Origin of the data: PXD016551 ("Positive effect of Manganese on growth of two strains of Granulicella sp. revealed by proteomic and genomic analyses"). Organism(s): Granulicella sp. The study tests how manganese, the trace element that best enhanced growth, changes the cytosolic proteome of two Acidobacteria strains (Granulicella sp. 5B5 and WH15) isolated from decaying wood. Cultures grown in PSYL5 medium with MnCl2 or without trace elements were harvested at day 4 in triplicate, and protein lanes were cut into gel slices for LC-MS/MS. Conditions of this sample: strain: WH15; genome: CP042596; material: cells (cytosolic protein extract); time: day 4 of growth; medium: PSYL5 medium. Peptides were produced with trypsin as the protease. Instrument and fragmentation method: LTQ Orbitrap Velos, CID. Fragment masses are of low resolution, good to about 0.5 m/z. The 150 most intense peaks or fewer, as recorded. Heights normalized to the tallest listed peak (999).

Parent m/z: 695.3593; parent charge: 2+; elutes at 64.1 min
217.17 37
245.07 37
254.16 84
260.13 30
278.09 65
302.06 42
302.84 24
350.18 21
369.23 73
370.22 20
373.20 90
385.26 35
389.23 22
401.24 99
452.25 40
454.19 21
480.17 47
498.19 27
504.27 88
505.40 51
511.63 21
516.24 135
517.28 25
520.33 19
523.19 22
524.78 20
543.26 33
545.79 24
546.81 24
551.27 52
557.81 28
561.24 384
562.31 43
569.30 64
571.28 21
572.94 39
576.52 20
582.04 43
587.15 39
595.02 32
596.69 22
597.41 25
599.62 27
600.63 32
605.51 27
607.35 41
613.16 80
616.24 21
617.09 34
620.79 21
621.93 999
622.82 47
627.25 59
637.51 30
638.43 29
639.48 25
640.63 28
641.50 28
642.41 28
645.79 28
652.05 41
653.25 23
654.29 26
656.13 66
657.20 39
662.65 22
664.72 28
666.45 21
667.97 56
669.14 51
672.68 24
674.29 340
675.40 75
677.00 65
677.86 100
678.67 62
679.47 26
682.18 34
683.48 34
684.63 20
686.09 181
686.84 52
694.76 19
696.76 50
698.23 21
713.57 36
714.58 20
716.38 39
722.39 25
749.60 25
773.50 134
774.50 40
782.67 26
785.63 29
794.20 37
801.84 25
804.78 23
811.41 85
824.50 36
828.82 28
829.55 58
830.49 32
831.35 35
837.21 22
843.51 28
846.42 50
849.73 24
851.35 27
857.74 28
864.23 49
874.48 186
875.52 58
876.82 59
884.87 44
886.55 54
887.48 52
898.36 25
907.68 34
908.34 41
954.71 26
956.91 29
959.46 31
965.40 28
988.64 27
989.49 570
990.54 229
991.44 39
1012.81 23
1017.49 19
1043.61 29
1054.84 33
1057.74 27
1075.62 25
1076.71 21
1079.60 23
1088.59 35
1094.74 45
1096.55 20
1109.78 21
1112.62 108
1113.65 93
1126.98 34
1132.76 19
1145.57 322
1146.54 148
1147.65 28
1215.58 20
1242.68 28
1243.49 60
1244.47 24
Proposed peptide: FPGVDTVLGPEMK
How sure: very high, 99%
PTMs: none
Elemental formula: C63H100N14O19S
Calculated monoisotopic mass: 1388.7010 Da
Backbone bonds with an ion: 10 of 12
Fragment annotation: a2 = 217.17, b2 = 245.07, y2-H2O = 260.13, y2 = 278.09, b3 = 302.06, a4 = 373.20, b4 = 401.24, b5-H2O = 498.19, y4 = 504.27, b5 = 516.24, b5 M+1 = 517.28, y5-H2O = 543.26, y5 = 561.24, y5 M+1 = 562.31, y12^2 = 621.93, y6 = 674.29, y6 M+1 = 675.40, b7 = 716.38, y7 = 773.50, y7 M+1 = 774.50, b8-H2O = 811.41, y8 = 874.48, y8 M+1 = 875.52, b9 = 886.55, y9 = 989.49, y9 M+1 = 990.54, y10 = 1088.59, b11 = 1112.62, b11 M+1 = 1113.65, y11 = 1145.57, y11 M+1 = 1146.54, y12 = 1242.68